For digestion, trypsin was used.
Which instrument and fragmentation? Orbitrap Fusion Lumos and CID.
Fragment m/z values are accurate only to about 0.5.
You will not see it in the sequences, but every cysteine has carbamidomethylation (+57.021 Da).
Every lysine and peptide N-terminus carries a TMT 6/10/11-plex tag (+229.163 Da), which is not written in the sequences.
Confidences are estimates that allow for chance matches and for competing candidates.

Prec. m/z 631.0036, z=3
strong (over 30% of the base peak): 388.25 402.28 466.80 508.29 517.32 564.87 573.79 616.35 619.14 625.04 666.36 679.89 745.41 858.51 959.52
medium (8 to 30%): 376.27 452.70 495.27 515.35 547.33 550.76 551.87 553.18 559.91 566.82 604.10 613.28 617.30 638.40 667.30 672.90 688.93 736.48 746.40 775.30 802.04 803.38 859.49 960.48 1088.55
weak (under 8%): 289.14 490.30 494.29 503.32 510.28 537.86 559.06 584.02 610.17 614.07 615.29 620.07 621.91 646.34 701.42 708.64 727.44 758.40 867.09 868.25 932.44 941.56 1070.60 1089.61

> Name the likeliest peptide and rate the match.
CYLHETLETIINR
Confidence: 99%

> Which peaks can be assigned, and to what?
289.14 y_2; 402.28 y_3; 466.80 b_5++; 508.29 b_6-H2O++; 515.35 y_4; 517.32 b_6++; 553.18 b_2; 564.87 b_7-H2O++; 573.79 b_7++; 613.28 y_10++; 616.35 y_5; 617.30 y_5 isotope; 625.04 precursor-H2O+++; 638.40 b_8++ or a_3; 666.36 b_3; 667.30 b_3 isotope; 679.89 b_9-H2O++; 688.93 b_9++; 727.44 y_6-H2O; 736.48 b_10-H2O++; 745.41 y_6 or b_10++; 802.04 b_11++; 803.38 b_4; 858.51 y_7; 859.49 y_7 isotope; 932.44 b_5; 941.56 y_8-H2O; 959.52 y_8; 960.48 y_8 isotope; 1070.60 y_9-H2O; 1088.55 y_9; 1089.61 y_9 isotope

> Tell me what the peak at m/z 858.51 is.
m/z 858.51 corresponds to y_7, i.e. the last 7 residues (LETIINR), charge 1+.